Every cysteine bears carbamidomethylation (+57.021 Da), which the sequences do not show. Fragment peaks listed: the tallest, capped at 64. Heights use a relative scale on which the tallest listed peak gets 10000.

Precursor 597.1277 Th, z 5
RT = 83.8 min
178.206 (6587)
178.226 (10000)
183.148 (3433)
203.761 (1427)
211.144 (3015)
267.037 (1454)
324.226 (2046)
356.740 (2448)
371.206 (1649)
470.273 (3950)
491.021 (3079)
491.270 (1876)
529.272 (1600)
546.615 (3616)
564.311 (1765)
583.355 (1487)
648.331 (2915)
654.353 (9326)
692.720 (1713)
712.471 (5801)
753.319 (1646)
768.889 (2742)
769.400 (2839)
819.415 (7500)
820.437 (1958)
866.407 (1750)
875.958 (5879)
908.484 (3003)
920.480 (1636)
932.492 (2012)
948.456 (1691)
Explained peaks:
| m/z | ion |
|---|---|
| 183.15 | int LP-CO |
| 211.14 | int LP |
| 324.23 | int LPL |
| 371.21 | int K(gg)AG |
| 470.27 | y4-H2O |
| 529.27 | y9++ |
| 546.62 | y15+++ |
| 648.33 | y11++ |
| 654.35 | y18+++ |
| 768.89 | y14++ |
| 819.42 | y15++ |
| 875.96 | y16++ |
| 908.48 | b8 |
| 920.48 | y8 |
| 932.49 | y17++ |
First choice: (pyro)-QDLVK(gg)AGVLPLLTGAITHHGHHTDVVR
Certainty: strong, 90%
Modifications: cyclisation to pyroglutamate on the N-terminus and a diglycine remnant of ubiquitin on K5
Formula: C132H213N41O38
Calculated monoisotopic mass: 2980.5995 Da
Share of listed intensity explained: 53%
Bond coverage: 9 of 26
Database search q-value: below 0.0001
Taxon: Homo sapiens
Precursor neutral mass: 2980.602 Da
Residues whose order the peaks leave open: Q1-V8, G14-I16, T17-H18, G20-R27

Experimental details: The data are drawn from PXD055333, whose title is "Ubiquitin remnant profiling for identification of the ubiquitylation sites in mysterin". The origin of the sample is Homo sapiens. Recorded for this sample: strain: HEK293T; material: cells; genotype: mysterin wild type overexpression; extract: K-ε-GG ubiquitin remnant peptide enrichment. Peptides were produced with trypsin as the protease. Note that the data were acquired on Orbitrap Fusion Lumos with HCD fragmentation.